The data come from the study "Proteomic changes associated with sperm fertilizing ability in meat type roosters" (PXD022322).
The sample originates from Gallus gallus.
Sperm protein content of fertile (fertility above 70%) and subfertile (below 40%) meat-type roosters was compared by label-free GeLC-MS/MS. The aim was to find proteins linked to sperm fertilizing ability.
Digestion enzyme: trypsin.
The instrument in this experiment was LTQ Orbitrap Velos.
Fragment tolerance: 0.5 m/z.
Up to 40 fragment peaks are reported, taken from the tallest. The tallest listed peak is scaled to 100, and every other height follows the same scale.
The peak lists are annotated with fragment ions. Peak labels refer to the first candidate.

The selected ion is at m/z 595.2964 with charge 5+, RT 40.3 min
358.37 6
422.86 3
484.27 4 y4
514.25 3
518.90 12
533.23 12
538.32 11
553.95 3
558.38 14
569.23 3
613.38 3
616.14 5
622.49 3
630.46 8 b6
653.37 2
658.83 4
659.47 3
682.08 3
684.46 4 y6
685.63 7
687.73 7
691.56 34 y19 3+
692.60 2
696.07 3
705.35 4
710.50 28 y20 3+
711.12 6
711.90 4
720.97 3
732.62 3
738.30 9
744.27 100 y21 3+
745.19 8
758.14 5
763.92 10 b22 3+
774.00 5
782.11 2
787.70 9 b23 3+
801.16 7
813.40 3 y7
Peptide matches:
1. KLLAM[Oxidation]GITGPEGHALSHSEDVEAEATHR - near certain
Mods: oxidation on M5; Elemental formula: C125H202N38O44S; Theoretical neutral mass: 2971.4458 Da; Explained intensity: 55%; From protein: Dihydropyrimidinase (DPYS, A0A8V0YK52); Protein's organism: Gallus gallus